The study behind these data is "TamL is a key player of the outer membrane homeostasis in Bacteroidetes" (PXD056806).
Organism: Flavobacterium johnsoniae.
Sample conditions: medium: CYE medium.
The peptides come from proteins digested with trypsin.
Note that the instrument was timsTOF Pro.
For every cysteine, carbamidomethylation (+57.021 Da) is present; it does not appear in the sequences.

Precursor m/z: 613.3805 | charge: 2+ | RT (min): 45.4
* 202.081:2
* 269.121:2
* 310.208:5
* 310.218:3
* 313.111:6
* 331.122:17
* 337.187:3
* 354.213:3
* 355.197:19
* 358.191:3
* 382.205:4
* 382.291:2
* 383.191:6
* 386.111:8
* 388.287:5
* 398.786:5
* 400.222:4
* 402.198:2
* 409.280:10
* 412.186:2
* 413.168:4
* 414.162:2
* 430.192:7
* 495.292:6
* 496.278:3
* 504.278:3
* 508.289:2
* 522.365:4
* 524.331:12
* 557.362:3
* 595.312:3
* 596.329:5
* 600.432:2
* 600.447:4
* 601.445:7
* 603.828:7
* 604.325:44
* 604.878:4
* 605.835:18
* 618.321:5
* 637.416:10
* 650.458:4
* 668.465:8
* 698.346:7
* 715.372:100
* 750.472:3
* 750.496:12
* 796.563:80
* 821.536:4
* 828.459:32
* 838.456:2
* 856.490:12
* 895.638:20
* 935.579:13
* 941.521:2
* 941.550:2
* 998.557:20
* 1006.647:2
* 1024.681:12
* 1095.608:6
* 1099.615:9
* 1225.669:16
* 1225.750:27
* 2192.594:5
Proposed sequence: NSEVPVLVIKK [confident]
Modifications: none | Elemental formula: C56H100N14O16 | Precursor mass error: +1.9 ppm | Taxon: Flavobacterium johnsoniae
What each peak is: 202.081 [b2] | 313.111 [b3-H2O] | 331.122 [b3] | 388.287 [y3] | 398.786 [y7++] | 402.198 [a4] | 409.280 [internal VPVL] | 412.186 [b4-H2O] | 413.168 [b4-NH3] | 430.192 [b4] | 522.365 [internal PVLVI] | 600.447 [y5] | 650.458 [internal PVLVIK] | 796.563 [y7] | 838.456 [b8] | 895.638 [y8] | 1006.647 [y9-H2O] | 1024.681 [y9] | 1225.750 [parent]
Further peaks fit a co-eluting peptide: QTGILPNSELR/2 at m/z 614.33, with 504.278 [y4] | 618.321 [y5] | 715.372 [y6] | 828.459 [y7] | 998.557 [y9]